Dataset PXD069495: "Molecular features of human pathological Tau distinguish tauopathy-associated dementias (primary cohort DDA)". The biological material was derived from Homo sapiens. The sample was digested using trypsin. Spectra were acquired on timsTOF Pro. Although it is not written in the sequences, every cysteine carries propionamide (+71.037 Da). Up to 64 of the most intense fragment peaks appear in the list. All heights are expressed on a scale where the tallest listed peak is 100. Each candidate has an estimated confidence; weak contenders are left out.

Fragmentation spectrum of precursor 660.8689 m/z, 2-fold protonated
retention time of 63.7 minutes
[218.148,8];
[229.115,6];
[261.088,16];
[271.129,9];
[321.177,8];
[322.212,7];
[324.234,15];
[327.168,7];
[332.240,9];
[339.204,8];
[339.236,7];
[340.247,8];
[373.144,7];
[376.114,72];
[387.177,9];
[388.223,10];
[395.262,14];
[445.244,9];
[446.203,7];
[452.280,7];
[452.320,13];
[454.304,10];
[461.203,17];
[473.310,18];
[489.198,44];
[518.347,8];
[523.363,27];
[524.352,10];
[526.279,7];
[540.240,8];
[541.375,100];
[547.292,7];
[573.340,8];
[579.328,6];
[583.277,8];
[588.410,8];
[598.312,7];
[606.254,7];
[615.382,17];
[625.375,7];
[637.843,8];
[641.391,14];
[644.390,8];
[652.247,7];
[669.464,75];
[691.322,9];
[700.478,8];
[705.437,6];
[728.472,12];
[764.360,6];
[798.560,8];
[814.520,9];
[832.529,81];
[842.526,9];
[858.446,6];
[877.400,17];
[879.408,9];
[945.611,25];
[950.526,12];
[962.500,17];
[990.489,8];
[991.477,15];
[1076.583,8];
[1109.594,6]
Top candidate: YN(-nh3)DIYKPLLAK
Confidence: 0.75
Annotated peaks:
541.375,y_5
832.529,y_7
669.464,y_6
376.114,b_3
489.198,b_4
945.611,y_8
473.310,y_8++
461.203,a_4
877.400,b_7
962.500,a_8
261.088,b_2
395.262,internal-PLLA
452.320,internal-KPLL
524.352,y_5-NH3
990.489,b_8
218.148,y_2
339.236,internal-KPL
579.328,y_10++